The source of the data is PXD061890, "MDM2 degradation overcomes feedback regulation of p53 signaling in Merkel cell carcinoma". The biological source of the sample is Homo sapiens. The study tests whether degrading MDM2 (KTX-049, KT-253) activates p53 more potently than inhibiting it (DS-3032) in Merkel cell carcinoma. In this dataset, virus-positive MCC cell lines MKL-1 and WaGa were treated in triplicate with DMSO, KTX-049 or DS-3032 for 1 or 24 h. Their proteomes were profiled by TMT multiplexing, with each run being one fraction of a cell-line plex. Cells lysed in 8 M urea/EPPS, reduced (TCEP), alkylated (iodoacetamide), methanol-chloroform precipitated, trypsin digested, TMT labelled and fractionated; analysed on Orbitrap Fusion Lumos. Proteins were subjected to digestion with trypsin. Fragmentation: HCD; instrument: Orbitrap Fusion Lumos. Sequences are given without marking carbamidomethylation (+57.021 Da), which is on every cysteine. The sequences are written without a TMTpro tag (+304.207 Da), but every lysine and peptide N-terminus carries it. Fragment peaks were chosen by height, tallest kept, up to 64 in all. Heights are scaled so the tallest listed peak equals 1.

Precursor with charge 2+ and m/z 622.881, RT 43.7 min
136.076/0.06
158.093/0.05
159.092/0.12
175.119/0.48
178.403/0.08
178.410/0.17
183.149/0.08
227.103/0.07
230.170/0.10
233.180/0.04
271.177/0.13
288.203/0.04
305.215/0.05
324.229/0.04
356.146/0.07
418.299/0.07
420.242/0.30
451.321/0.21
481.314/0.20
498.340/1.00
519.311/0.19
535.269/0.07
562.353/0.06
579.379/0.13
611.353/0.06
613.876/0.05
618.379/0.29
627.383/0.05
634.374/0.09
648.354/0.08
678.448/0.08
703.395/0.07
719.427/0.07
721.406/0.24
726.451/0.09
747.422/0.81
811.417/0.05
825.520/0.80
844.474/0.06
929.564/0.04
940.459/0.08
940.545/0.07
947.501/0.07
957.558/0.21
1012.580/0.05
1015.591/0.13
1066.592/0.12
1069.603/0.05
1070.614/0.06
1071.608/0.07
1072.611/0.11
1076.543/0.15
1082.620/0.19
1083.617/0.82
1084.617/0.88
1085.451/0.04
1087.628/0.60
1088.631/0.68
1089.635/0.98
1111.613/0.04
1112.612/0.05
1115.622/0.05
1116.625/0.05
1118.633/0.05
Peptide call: DVVEPLLR [0.99]
PTMs: only the fixed ones
Elemental formula: C50[13C]7H98N12[15N]2O16
Monoisotopic mass: 1243.7461 Da
Protein: Valine--tRNA ligase (VARS1, P26640)
Protein positions: 668-675
Measured neutral mass: 1243.747 Da
Residues whose order the peaks leave open: none
Fragment assignments: 175.119 = y1, 288.203 = y2, 498.340 = y4, 627.383 = y5, 726.451 = y6, 825.520 = y7, 420.242 = b1, 519.311 = b2, 618.379 = b3, 747.422 = b4, 844.474 = b5, 957.558 = b6, 158.093 = y1-NH3, 271.177 = y2-NH3, 481.314 = y4-NH3, 719.427 = a4, 929.564 = a6, 613.876 = precursor-H2O^2+, 324.229 = internal PLL, 305.215 = cleaved tag